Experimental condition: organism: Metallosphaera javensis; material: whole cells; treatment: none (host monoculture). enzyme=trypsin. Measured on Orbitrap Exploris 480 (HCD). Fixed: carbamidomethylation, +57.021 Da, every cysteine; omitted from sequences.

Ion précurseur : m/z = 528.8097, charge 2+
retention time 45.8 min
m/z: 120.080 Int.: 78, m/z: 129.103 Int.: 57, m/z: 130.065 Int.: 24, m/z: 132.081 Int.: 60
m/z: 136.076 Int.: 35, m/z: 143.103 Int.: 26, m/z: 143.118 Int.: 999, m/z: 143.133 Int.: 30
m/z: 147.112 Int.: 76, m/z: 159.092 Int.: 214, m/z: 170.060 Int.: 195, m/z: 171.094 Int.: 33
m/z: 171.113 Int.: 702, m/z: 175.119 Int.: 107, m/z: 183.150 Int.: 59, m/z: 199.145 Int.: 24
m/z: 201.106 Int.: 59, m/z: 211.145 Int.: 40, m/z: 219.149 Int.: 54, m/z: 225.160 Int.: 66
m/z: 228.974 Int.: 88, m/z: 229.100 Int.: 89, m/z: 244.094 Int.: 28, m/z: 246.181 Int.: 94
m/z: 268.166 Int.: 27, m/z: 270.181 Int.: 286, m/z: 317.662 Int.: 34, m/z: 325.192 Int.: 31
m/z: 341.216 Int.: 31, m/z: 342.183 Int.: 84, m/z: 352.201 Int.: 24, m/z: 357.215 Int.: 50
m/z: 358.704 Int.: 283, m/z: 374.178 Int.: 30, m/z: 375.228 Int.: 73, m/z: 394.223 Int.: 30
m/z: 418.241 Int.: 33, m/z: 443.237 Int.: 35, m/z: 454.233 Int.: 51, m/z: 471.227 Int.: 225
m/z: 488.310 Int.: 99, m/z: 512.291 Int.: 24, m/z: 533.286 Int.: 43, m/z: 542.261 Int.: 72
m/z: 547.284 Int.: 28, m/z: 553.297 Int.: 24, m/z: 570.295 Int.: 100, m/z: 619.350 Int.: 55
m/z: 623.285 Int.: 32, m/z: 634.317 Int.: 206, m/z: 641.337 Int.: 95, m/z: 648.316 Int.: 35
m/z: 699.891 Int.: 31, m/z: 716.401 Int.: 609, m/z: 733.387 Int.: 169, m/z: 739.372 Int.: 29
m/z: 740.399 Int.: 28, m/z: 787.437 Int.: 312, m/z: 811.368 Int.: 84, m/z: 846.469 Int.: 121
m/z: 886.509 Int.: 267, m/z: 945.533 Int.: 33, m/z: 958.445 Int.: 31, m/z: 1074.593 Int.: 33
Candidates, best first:
- AVVAPMLEVK (prob. 0.99)
Formula: C48H85N11O13S
Mass error: -0.1 ppm
Matched intensity: 65%
Backbone bonds with an ion: 8 of 9
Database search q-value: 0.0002
Ion assignments: 129.10: y1-H2O | 143.12: a2 | 147.11: y1 | 171.11: b2 | 199.15: int VV | 201.11: int PM-CO | 229.10: int PM | 246.18: y2 | 268.17: int VAP | 270.18: b3 | 341.22: b4 | 342.18: int PML | 357.22: y3-H2O | 358.70: y6^2+ | 375.23: y3 | 394.22: y7^2+ | 471.23: int PMLE | 488.31: y4 | 570.30: int PMLEV | 619.35: y5 | 716.40: y6 | 787.44: y7 | 886.51: y8